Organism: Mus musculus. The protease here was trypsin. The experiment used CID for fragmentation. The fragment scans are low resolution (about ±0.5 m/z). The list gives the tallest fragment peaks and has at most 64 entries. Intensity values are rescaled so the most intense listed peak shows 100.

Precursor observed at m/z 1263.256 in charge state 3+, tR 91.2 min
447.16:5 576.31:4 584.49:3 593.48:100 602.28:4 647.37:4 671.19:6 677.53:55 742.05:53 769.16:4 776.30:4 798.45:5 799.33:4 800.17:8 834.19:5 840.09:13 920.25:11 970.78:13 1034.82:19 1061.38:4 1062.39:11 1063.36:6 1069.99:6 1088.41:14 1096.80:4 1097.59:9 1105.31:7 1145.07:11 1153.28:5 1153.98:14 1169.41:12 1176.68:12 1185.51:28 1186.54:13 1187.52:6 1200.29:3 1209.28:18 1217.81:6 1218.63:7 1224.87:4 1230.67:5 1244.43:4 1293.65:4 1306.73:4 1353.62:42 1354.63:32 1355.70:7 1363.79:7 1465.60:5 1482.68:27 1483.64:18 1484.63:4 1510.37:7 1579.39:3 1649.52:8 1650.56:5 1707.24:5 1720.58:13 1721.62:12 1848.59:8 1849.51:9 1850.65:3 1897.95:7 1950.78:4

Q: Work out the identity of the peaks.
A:
* 593.48 = y9++
* 677.53 = y11++
* 742.05 = y12++
* 1353.62 = y11+
* 1354.63 = y11+ iso1
* 1185.51 = y9+
* 1482.68 = y12+
* 1034.82 = y19++
* 1483.64 = y12+ iso1
* 1153.98 = b22++
* 1088.41 = y8+
* 1186.54 = y9+ iso1
* 1720.58 = b15+
* 970.78 = y17++
* 1721.62 = b15+ iso1
* 1169.41 = b23-H3PO4++
* 1062.39 = b8+
* 920.25 = y16++
* 1849.51 = b17+ iso1
* 1848.59 = b17+
* 1649.52 = b14+
* 1218.63 = y23-H2O++
* 1510.37 = y29++
* 1105.31 = y21++
* 1363.79 = y26++
* 671.19 = b5-H3PO4+
* 1063.36 = b8+ iso1
* 1069.99 = y20++
* 1465.60 = y12-NH3+
* 447.16 = y2+
* 1650.56 = b14+ iso1
* 798.45 = y13++
* 776.30 = y5+
* 769.16 = b5+
* 576.31 = y3+
* 647.37 = y4+
* 1306.73 = y25++
* 602.28 = b4+

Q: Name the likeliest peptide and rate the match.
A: (tmt)-GEGES(ph)PPVNGTDEAAGATGDAIEPAPPSQEAEAK(tmt)
Probability correct: 99%

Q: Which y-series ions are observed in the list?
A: y2, y3, y4, y5, y8, y9, y11, y12, y13, y16, y17, y19, y20, y21, y25, y26 and y29.